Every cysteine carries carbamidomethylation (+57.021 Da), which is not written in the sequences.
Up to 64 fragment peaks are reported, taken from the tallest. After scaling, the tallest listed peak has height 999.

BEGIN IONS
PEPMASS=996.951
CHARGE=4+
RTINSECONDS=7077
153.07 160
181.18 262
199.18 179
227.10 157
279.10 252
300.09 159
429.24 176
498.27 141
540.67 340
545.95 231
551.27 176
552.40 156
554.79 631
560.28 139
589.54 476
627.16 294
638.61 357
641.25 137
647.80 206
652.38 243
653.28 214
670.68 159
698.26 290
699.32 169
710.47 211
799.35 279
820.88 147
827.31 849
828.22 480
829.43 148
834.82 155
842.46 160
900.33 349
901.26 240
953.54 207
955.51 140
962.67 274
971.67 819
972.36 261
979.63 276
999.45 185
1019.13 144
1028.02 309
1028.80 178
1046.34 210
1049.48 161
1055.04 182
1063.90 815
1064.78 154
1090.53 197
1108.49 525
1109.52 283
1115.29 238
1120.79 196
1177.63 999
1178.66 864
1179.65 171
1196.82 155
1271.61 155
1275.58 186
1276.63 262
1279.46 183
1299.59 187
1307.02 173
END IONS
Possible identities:
1) SSWHEAEPNKDEEEGTDLAIEDGAVPT(+79.97)PTFTTFQR: 0.85
2) SSWHEAEPNKDEEEGTDLAIEDGAVPTPT(+79.97)FTTFQR: 0.10
These differ only in where the modification sits.
Chemical formula: C169H251N44O66P
Theoretical neutral mass: 3983.7375 Da
Bonds covered: 14 of 34
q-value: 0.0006
Protein match: Down-regulator of invasive growth 1 (DIG1, Q03063)
Protein positions: 353-387
Protein's organism: Saccharomyces cerevisiae
Measured neutral mass: 3983.775 Da
Residues whose order the peaks leave open: S1-H4, P8-D11, G15-D17, I20-V25, P26-P28, T32-R35
Annotation, taking the likeliest candidate: 1177.63 -> y10-H3PO4, 827.31 -> b7, 971.67 -> b17++, 1063.90 -> b19++, 828.22 -> b7 iso1, 589.54 -> y10-H3PO4++ or y9++, 900.33 -> y7, 540.67 -> y9-H3PO4++, 1028.02 -> b18++, 627.16 -> b5, 698.26 -> b6, 799.35 -> y6, 1276.63 -> y11-H3PO4, 652.38 -> y5, 901.26 -> y7 iso1, 1275.58 -> y10, 551.27 -> y4, 699.32 -> b6 iso1, 834.82 -> b14++, 1019.13 -> b18-H2O++, 498.27 -> b4, 641.25 -> b11++

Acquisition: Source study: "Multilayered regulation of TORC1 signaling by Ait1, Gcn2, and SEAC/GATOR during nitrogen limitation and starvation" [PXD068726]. The sample under study is from Saccharomyces cerevisiae. The proteins had been digested by trypsin. Spectrometer: Orbitrap Fusion Lumos. MS2 resolution: low (0.5 m/z tolerance).